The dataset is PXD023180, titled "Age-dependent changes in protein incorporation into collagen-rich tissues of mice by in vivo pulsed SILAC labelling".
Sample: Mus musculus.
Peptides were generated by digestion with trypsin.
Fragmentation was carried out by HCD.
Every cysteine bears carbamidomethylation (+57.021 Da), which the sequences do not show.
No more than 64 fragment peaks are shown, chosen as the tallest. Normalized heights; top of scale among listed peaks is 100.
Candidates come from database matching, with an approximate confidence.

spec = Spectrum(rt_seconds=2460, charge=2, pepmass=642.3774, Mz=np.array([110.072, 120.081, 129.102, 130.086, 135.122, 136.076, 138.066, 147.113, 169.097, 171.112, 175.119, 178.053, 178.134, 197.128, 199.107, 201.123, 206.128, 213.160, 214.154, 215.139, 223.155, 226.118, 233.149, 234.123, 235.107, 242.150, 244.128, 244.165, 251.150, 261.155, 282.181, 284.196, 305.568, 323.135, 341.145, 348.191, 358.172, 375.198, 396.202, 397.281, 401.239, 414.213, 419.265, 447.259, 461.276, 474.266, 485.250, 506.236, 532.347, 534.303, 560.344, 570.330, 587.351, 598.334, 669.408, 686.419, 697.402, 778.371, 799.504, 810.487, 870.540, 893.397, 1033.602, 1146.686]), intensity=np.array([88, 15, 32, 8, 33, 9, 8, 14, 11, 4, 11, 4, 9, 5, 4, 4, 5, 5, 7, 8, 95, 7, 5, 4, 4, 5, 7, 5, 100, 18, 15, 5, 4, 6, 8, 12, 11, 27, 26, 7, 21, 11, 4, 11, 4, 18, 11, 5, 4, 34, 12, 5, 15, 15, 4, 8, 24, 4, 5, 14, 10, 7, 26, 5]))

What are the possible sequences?
HLYALVLVNNK
Chance of being right: 0.99

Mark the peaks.
110.07: imm(H); 129.10: y(1)-H2O; 130.09: y(1)-NH3; 136.08: imm(Y); 147.11: y(1); 213.16: LV internal; 223.16: a(2); 235.11: YA internal; 244.13: y(2)-NH3; 251.15: b(2); 261.16: y(2); 284.20: ALV internal; 348.19: LYA internal; 358.17: y(3)-NH3; 375.20: y(3); 396.20: b(3)-H2O; 397.28: ALVL internal; 414.21: b(3); 447.26: YALV internal; 461.28: LYAL internal; 474.27: y(4); 485.25: b(4); 587.35: y(5); 598.33: b(5); 669.41: a(6); 686.42: y(6); 697.40: b(6); 799.50: y(7); 810.49: b(7); 870.54: y(8); 1033.60: y(9); 1146.69: y(10)